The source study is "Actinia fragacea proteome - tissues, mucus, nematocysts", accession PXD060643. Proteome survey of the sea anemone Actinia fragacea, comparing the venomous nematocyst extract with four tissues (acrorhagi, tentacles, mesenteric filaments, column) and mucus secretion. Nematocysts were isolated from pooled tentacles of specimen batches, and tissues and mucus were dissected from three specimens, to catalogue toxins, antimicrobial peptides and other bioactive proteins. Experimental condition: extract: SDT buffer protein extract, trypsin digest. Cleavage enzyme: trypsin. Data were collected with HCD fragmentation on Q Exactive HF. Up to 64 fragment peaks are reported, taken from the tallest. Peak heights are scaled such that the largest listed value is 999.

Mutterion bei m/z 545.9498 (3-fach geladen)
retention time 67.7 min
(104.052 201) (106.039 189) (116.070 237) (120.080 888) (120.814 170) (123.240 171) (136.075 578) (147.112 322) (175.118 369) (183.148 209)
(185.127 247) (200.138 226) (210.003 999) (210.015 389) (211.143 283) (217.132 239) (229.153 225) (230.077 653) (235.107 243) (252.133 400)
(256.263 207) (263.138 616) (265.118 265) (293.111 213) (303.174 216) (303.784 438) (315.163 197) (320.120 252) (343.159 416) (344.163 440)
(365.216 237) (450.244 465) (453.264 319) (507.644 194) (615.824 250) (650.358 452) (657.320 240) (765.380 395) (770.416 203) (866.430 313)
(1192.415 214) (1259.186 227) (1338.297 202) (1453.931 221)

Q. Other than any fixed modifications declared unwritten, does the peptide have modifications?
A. No modification to report.

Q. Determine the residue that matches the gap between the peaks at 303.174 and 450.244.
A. The gap equals 147.070 and corresponds to phenylalanine (F), which has a residue mass of 147.068.

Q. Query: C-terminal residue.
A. R, arginine.

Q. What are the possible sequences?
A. YEIPPGITDSLFQR - 0.99

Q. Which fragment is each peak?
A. F immonium = 120.080, Y immonium = 136.075, y3 = 450.244, y5 = 650.358, internal PPG = 252.133, y6 = 765.380, y1 = 175.118, y7 = 866.430, a2 = 265.118, y11++ = 615.824, b6 = 657.320, internal IPPG = 365.216, y2 = 303.174, b2 = 293.111

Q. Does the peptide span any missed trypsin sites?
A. Missed sites: 0.

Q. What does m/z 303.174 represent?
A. m/z 303.174: y2, the last 2 residues (QR), charge 1+.